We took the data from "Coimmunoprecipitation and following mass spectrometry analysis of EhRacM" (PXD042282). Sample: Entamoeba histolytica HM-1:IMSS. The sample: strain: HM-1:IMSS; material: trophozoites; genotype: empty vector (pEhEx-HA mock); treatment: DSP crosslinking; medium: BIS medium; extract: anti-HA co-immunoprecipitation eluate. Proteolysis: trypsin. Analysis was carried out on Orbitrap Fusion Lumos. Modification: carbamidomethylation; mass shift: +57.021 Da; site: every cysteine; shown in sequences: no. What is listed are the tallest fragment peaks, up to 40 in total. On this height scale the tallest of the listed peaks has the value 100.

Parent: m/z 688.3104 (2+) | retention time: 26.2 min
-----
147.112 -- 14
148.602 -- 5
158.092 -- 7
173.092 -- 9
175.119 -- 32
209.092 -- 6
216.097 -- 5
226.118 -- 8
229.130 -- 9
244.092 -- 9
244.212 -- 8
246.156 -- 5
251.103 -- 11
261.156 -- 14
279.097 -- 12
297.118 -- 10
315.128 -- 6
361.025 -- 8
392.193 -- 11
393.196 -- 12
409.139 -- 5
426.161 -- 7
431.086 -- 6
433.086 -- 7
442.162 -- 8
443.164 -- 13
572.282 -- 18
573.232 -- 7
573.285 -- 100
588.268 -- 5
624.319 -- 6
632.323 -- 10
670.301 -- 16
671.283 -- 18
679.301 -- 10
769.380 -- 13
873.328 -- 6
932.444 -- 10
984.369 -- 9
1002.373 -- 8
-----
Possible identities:
1) EANEYHEEINK - 0.99
Formula: C58H86N16O23; Precursor mass error: +0.8 ppm; Share of listed intensity explained: 27%; Cleavages seen: 9 of 10; From protein: Uncharacterized protein (EHI_155250, C4LW78); Position in protein: 240-250; Organism: Entamoeba histolytica; Precursor neutral mass: 1374.606 Da; Stretches of unproven order: E1-A2
Fragment assignments: 147.112 [y1+], 261.156 [y2+], 769.380 [y6+], 932.444 [y7+], 297.118 [b3-H2O+], 632.323 [y5+], 679.301 [parent-H2O++], 984.369 [b8-H2O+], 173.092 [a2+], 1002.373 [b8+], 426.161 [b4-H2O+], 315.128 [b3+], 873.328 [b7+], 588.268 [y9++]